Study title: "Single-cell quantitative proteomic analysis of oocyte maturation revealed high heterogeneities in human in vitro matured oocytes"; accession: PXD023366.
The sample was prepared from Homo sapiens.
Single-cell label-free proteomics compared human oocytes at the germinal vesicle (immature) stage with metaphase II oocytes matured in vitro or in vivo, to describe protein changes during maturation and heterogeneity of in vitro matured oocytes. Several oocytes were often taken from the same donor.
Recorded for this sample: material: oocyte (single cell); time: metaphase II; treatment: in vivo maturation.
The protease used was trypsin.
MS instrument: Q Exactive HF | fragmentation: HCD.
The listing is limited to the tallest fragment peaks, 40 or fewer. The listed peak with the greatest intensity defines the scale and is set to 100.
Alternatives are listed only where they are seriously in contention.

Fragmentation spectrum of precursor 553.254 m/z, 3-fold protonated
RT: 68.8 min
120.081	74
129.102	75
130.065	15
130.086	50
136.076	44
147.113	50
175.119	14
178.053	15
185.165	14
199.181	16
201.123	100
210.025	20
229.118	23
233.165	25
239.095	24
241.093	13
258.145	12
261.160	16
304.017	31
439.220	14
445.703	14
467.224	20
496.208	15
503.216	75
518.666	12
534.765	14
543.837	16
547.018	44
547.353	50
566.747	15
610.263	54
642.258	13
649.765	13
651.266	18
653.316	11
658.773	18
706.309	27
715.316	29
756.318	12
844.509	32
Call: DLLIAYYDVDYEK, carrying a potassium ion in place of a proton (+37.956 Da) at an undetermined site
Est. probability: 40%
Fragment annotation:
y1	147.113
y3	439.220
y5	653.316
y10²⁺	658.773
y11²⁺	715.316
b2	229.118
y1-H2O	129.102
y1-NH3	130.086
y2-H2O	258.145
y10-H2O²⁺	649.765
y11-H2O²⁺	706.309
a2	201.123
imm. Y	136.076